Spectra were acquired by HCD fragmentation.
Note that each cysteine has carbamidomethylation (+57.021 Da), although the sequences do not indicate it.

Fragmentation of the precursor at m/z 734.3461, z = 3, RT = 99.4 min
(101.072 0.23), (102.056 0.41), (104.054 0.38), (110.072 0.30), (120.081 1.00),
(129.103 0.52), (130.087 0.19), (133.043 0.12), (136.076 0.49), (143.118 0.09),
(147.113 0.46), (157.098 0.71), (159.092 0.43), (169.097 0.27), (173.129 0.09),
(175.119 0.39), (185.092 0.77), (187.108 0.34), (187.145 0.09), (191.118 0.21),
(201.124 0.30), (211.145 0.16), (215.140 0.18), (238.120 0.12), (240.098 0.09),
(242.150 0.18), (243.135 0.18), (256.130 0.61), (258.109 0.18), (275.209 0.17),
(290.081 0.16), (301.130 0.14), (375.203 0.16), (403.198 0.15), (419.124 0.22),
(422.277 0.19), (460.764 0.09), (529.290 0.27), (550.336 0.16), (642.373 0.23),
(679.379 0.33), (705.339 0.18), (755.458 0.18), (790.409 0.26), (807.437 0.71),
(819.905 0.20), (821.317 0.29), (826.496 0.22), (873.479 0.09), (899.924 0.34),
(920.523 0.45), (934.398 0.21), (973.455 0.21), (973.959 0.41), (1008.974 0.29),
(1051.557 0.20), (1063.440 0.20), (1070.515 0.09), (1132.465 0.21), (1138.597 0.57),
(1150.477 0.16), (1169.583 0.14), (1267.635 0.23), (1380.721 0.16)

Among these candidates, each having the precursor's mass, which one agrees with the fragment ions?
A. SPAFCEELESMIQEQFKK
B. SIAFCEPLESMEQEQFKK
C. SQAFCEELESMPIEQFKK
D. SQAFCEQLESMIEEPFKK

Result: A, SPAFCEELESMIQEQFKK. The b and y ions that match come to 23 for A, 7 for B, 5 for C and 3 for D.

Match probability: 99%
Identified fragments: y1+ (147.113); y2+ (275.209); y3+ (422.277); y4+ (550.336); y5+ (679.379); y6+ (807.437); y7+ (920.523); y7++ (460.764); y8+ (1051.557); y9+ (1138.597); y10+ (1267.635); y11+ (1380.721); y13++ (819.905); y14++ (899.924); y15++ (973.455); y16++ (1008.974); y17+++ (705.339); b2+ (185.092); b3+ (256.130); b4+ (403.198); b7+ (821.317); b8+ (934.398); b9+ (1063.440); b10+ (1150.477); y1-H2O+ (129.103); y1-NH3+ (130.087); y6-NH3+ (790.409); b3-H2O+ (238.120); b10-H2O+ (1132.465); a2+ (157.098); a4+ (375.203); PA internal (169.097); EL-CO internal (215.140); QE-H2O internal (240.098); IQ internal (242.150); EL internal (243.135); QE internal (258.109); CE internal (290.081); CEE internal (419.124); Q immonium (101.072); E immonium (102.056); M immonium (104.054); F immonium (120.081); C(cam) immonium (133.043); y15++ 13C (973.959)